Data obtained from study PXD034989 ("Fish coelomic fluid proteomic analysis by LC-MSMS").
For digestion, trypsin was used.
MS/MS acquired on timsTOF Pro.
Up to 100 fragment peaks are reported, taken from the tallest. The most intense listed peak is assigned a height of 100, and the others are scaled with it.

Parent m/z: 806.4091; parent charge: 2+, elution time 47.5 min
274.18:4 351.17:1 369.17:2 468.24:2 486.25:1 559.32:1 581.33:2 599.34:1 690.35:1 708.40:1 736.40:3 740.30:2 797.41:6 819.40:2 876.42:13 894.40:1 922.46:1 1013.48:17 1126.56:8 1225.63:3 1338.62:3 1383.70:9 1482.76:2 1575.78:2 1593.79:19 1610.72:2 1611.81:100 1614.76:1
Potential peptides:
* EVGTVIHGEMIGDVR, probability 99%
Molecular formula: C68H114N20O23S | Theoretical neutral mass: 1610.8086 Da | Precursor error: -3.1 ppm | Matched intensity: 87% | Precursor neutral mass: 1610.804 Da | Order not shown by the fragments: G3-T4, I11-D13, V14-R15
Assignments: y2 = 274.18, b4-H2O = 369.17, b5-H2O = 468.24, b5 = 486.25, y5 = 559.32, b6-H2O = 581.33, b6 = 599.34, y6 = 690.35, a7 = 708.40, b7 = 736.40, parent-H2O++ = 797.41, y7 = 819.40, y8 = 876.42, b9 = 922.46, y9 = 1013.48, y10 = 1126.56, y11 = 1225.63, b13 = 1338.62, y13 = 1383.70, y14 = 1482.76, parent = 1611.81